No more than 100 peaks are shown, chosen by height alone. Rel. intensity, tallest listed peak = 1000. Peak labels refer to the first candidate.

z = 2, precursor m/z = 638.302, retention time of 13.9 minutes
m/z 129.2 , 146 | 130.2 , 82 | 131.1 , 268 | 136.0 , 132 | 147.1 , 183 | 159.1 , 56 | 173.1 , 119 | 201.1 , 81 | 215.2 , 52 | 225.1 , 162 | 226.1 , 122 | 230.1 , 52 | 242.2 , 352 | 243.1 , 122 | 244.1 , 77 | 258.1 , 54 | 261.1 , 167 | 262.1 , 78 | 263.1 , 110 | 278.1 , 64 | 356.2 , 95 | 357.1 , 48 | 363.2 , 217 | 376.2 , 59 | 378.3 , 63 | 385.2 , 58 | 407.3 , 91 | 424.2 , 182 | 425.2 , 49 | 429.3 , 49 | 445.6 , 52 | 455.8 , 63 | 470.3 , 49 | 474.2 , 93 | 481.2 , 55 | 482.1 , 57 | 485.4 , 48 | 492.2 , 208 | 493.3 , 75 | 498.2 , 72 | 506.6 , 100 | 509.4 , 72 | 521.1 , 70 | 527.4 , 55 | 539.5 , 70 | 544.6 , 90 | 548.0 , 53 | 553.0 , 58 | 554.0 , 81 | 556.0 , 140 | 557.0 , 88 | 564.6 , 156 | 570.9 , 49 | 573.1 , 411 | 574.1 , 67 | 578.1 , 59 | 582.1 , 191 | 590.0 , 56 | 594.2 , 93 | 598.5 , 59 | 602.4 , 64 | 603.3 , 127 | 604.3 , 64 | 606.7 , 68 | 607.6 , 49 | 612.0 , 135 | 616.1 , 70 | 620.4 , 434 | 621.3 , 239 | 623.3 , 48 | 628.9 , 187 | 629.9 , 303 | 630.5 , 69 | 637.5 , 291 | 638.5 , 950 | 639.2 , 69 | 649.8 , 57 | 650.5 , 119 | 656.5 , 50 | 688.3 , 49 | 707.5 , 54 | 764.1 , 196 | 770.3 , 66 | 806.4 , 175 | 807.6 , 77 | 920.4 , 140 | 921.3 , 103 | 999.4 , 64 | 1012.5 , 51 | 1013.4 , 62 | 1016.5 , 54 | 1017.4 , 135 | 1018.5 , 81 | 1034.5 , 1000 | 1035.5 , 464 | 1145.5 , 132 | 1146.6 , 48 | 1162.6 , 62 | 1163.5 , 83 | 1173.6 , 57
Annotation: 147.1 = y1+ +K | 363.2 = y3+ +SE | 492.2 = y4+ +E | 620.4 = y5+ +Q | 806.4 = y6+ +W | 920.4 = y7+ +N | 1034.5 = y8+ +N | 1162.6 = y9+ +Q | 242.2 = b2+ +IQ | 356.2 = b3+ +N | 470.3 = b4+ +N | 129.2 = y1-H2O+ | 258.1 = y2-H2O+ | 474.2 = y4-H2O+ | 602.4 = y5-H2O+ | 603.3 = y5-NH3+ | 1016.5 = y8-H2O+ | 1017.4 = y8-NH3+ | 1145.5 = y9-NH3+ | 225.1 = b2-NH3+ | 159.1 = Imm-W | 493.3 = y4+ isotope | 604.3 = y5-NH3+ isotope | 807.6 = y6+ isotope | 921.3 = y7+ isotope | 1018.5 = y8-NH3+ isotope | 1035.5 = y8+ isotope | 1146.6 = y9-NH3+ isotope
Interpretation: IQNNWQESEK
Match confidence: 0.99
Mods: none
Chemical formula: C54H82N16O20
Monoisotopic mass: 1274.5891 Da
Cleavages seen: 8 of 9
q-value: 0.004
From protein: Rhomboid family protein (Ccel_1860, B8I365)
Residues: 413-422

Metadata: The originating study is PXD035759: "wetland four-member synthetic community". The sample: organism: Ruminiclostridium cellulolyticum + Desulfovibrio vulgaris + Methanospirillum hungatei + Methanosaeta concilii; strain: H10 + Hildenborough + JF-1 + GP6; material: cells (quad-culture cell pellet); medium: modified VM medium with 10 g/L cellulose. Digest: trypsin. Data were collected with HCD fragmentation on LTQ Orbitrap Elite. Fragment masses are of low resolution, good to about 0.5 m/z.